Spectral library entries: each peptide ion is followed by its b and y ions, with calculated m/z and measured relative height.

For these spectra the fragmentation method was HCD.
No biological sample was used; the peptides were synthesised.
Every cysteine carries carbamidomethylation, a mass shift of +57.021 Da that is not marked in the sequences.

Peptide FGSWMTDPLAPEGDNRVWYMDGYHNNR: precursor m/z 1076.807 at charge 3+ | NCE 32
175.119 70 <y1>
205.097 70 <b2>
289.162 20 <y2>
292.129 100 <b3>
403.205 30 <y3>
478.208 50 <b4>
540.264 30 <y4>
609.249 20 <b5>
710.297 10 <b6>
760.349 589 <y6>
805.868 20 <y12++>
825.324 40 <b7>
862.889 300 <y13++>
875.375 30 <y7>
948.913 90 <y15++>
1006.416 30 <y8>
1035.460 10 <b9>
1061.961 330 <y17++>
1097.480 110 <y18++>
1106.498 30 <b10>
1154.022 30 <y19++>
1169.479 30 <y9>
1202.548 809 <y20++>
1203.550 999 <b11>
1260.062 70 <y21++>
1310.585 110 <y22++>
1355.559 40 <y10>
1376.106 50 <y23++>
1454.627 20 <y11>

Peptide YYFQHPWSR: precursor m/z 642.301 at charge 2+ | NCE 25
175.119 60 <y1>
262.151 40 <y2>
327.134 360 <b2>
341.675 90 <y5++>
405.704 40 <y6++>
448.230 40 <y3>
474.202 100 <b3>
479.238 709 <y7++>
545.283 999 <y4>
560.770 330 <y8++>
602.261 70 <b4>
682.342 589 <y5>
739.320 330 <b5>
810.401 300 <y6>
836.373 20 <b6>
957.469 500 <y7>
1022.452 20 <b7>
1109.484 10 <b8>
1120.532 30 <y8>

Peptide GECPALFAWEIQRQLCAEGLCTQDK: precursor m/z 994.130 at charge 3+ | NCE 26
147.113 28 <y1>
187.071 69 <b2>
262.140 28 <y2>
347.102 305 <b3>
390.198 28 <y3>
491.246 55 <y4>
515.192 69 <b5>
628.276 139 <b6>
651.277 83 <y5>
764.361 14 <y6>
775.344 55 <b7>
789.872 55 <y13++>
821.382 125 <y7>
846.381 55 <b8>
853.901 83 <y14++>
910.443 97 <y15++>
950.425 55 <y8>
974.964 166 <y16++>
1021.462 83 <y9>
1068.004 319 <y17++>
1103.523 458 <y18++>
1161.503 14 <b10>
1177.057 736 <y19++>
1233.599 278 <y20++>
1269.117 97 <y21++>
1294.577 42 <y11>
1317.644 999 <y22++>
1397.659 55 <y23++>
1422.635 14 <y12>

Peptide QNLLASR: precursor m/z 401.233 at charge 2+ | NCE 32
175.119 250 <y1>
243.109 80 <b2>
262.151 230 <y2>
333.188 999 <y3>
356.193 40 <b3>
446.272 739 <y4>
559.356 450 <y5>
673.399 160 <y6>

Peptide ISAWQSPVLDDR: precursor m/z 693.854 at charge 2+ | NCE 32
175.119 170 <y1>
201.123 90 <b2>
272.160 90 <b3>
290.146 340 <y2>
357.693 30 <y6++>
405.173 90 <y3>
458.240 90 <b4>
518.257 80 <y4>
558.278 30 <y9++>
586.298 40 <b5>
617.325 40 <y5>
673.330 20 <b6>
714.378 739 <y6>
801.410 999 <y7>
929.469 470 <y8>
1115.548 180 <y9>
1186.585 110 <y10>
1273.617 90 <y11>

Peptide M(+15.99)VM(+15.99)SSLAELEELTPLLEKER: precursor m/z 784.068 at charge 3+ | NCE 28
175.119 60 <y1>
247.111 300 <b2>
394.146 220 <b3>
432.257 60 <y3>
442.764 290 <y7++>
481.179 40 <b4>
493.287 120 <y8++>
549.830 40 <y9++>
561.299 80 <y4>
568.211 20 <b5>
614.351 60 <y10++>
674.383 80 <y5>
678.872 70 <y11++>
681.295 30 <b6>
735.414 100 <y12++>
752.332 80 <b7>
787.467 40 <y6>
799.935 110 <y13++>
835.454 190 <y14++>
881.374 180 <b8>
884.520 999 <y7>
891.996 180 <y15++>
935.512 170 <y16++>
979.028 480 <y17++>
985.568 410 <y8>
994.458 80 <b9>
1052.546 629 <y18++>
1098.652 150 <y9>
1102.080 40 <y19++>
1123.501 30 <b10>
1227.694 120 <y10>
1252.544 60 <b11>
1356.737 80 <y11>
1469.821 20 <y12>
1598.864 20 <y13>

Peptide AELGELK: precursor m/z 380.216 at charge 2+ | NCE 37
147.113 859 <y1>
201.087 559 <b2>
260.197 999 <y2>
389.239 60 <y3>
446.261 609 <y4>
559.345 330 <y5>
688.388 50 <y6>

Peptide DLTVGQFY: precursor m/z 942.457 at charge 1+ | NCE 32
182.081 345 <y1>
229.118 490 <b2>
329.150 854 <y2>
330.166 999 <b3>
429.234 145 <b4>
457.208 54 <y3>
486.256 109 <b5>
613.298 54 <y5>
614.314 91 <b6>
761.383 109 <b7>

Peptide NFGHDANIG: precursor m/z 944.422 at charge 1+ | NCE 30
262.119 100 <b2>
456.199 350 <b4>
571.226 679 <b5>
626.289 220 <y6>
642.263 699 <b6>
683.311 230 <y7>
756.306 999 <b7>
869.390 599 <b8>

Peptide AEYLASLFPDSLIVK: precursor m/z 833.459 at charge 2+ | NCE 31
147.113 80 <y1>
201.087 490 <b2>
246.181 100 <y2>
359.265 110 <y3>
364.150 999 <b3>
459.768 20 <y8++>
472.349 50 <y4>
477.234 260 <b4>
548.271 150 <b5>
559.381 210 <y5>
635.304 80 <b6>
674.408 40 <y6>
748.388 40 <b7>
771.461 979 <y7>
895.456 30 <b8>
918.529 899 <y8>
1031.614 280 <y9>
1118.646 749 <y10>
1189.683 649 <y11>
1302.767 140 <y12>
1465.830 30 <y13>

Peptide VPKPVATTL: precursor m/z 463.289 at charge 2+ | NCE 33
132.102 629 <y1>
197.128 250 <b2>
233.150 999 <y2>
325.223 170 <b3>
347.218 30 <b7++>
413.755 330 <y8++>
422.276 100 <b4>
521.345 110 <b5>
592.382 270 <b6>
601.356 350 <y6>
693.429 649 <b7>
729.451 240 <y7>
794.477 240 <b8>
826.503 440 <y8>

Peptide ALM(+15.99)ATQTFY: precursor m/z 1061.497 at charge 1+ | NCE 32
182.081 50 <y1>
185.128 190 <b2>
329.150 140 <y2>
332.164 999 <b3>
403.201 350 <b4>
504.249 300 <b5>
558.256 40 <y4>
632.307 50 <b6>
733.355 70 <b7>

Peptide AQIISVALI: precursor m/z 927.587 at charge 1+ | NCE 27
200.103 470 <b2>
313.187 999 <b3>
426.271 320 <b4>
513.303 210 <b5>
612.372 340 <b6>
683.409 629 <b7>
796.493 310 <b8>

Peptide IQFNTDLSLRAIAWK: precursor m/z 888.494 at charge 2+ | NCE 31
147.113 268 <y1>
242.150 999 <b2>
333.192 512 <y2>
389.218 171 <b3>
404.229 439 <y3>
503.261 49 <b4>
517.313 49 <y4>
588.350 49 <y5>
604.309 24 <b5>
630.341 97 <b11++>
637.367 49 <y11++>
694.388 73 <y12++>
719.336 73 <b6>
722.401 24 <b13++>
744.452 97 <y6>
767.922 439 <y13++>
815.441 73 <b14++>
831.952 244 <y14++>
857.536 97 <y7>
944.568 268 <y8>
1057.652 317 <y9>
1172.679 244 <y10>
1188.637 49 <b10>
1259.674 97 <b11>
1273.726 219 <y11>
1372.758 195 <b12>
1387.769 317 <y12>
1443.795 292 <b13>
1534.838 585 <y13>
1629.875 73 <b14>